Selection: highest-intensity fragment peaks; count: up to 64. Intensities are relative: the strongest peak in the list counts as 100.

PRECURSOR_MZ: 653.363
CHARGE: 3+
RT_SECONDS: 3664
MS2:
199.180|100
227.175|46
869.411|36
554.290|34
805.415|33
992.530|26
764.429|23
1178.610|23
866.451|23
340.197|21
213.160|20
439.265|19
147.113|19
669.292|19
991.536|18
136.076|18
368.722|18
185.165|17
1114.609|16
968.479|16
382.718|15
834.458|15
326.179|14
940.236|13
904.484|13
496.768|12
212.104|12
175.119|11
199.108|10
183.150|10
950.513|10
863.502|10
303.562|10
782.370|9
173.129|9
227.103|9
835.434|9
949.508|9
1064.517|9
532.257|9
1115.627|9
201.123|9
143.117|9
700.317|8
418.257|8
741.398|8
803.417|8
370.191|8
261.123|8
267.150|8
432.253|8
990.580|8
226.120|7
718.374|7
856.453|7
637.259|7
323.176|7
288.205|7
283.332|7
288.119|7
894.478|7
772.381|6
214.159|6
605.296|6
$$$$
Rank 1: ILPNKVDPLVSLM[+15.9949]M[+15.9949]VEK, secure
PTMs: oxidation on M13 and oxidation on M14 | Elemental formula: C87H152N20O26S2 | Theoretical neutral mass: 1957.0628 Da | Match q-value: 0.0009 | Protein: 26S proteasome regulatory subunit 8 (PSMC5, P62194) | Organism: Bos taurus | Neutral mass: 1957.067 Da
Annotation:
* 147.113 = y1
* 199.180 = a2
* 227.175 = b2
* 340.197 = internal PNK
* 439.265 = b8²⁺
* 554.290 = internal PNKVD
* 605.296 = y5-CH4SO
* 669.292 = y5
* 718.374 = y6-CH4SO
* 782.370 = y6
* 805.415 = y7-CH4SO
* 834.458 = y15-CH4SO²⁺
* 866.451 = y15²⁺
* 869.411 = y7
* 904.484 = y8-CH4SO
* 968.479 = y8
* 990.580 = b9
* 1064.517 = y9-NH3
* 1114.609 = y10-CH4SO
* 1178.610 = y10

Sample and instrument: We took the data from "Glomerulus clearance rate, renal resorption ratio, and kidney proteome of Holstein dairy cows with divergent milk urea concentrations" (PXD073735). Sample origin: Bos taurus. The sample: strain: German Holstein; material: kidney cortex and medulla; medium: total mixed ration, 15% crude protein. The protein sample was treated with trypsin for digestion. Mass spectrometer used: Q Exactive HF.